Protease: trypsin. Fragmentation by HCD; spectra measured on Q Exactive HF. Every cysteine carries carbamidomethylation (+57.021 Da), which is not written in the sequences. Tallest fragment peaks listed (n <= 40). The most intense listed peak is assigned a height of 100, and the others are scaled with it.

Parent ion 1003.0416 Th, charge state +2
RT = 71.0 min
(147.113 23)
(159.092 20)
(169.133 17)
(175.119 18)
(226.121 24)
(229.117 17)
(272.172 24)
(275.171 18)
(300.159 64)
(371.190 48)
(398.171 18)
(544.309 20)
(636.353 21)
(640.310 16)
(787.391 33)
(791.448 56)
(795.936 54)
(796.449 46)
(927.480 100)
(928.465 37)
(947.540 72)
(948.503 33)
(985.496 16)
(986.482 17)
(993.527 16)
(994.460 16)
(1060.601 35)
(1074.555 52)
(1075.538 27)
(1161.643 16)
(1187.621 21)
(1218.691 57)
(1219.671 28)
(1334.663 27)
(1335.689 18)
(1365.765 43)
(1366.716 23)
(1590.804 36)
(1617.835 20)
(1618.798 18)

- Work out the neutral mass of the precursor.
  Computed: 2004.069 Da. Method: (m/z − 1.00728) × 2.

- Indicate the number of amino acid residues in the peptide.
  It contains 21 residues.

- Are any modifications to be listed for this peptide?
  No modifications to list.

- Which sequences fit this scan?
  WLDPGAFGTLGVGAGFALGAK - 0.99

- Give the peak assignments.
  y1 147.113 | y3 275.171 | y9 791.448 | y11 947.540 | y12 1060.601 | y13 1161.643 | y14 1218.691 | y15 1365.765 | y18++ 795.936 | b6 640.310 | b7 787.391 | b17 1617.835 | a2 272.172 | internal-PGA 226.121 | immonium W 159.092

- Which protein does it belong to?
  2-hydroxyacyl-CoA lyase 2 (ILVBL, A1L0T0), residues 487 to 507.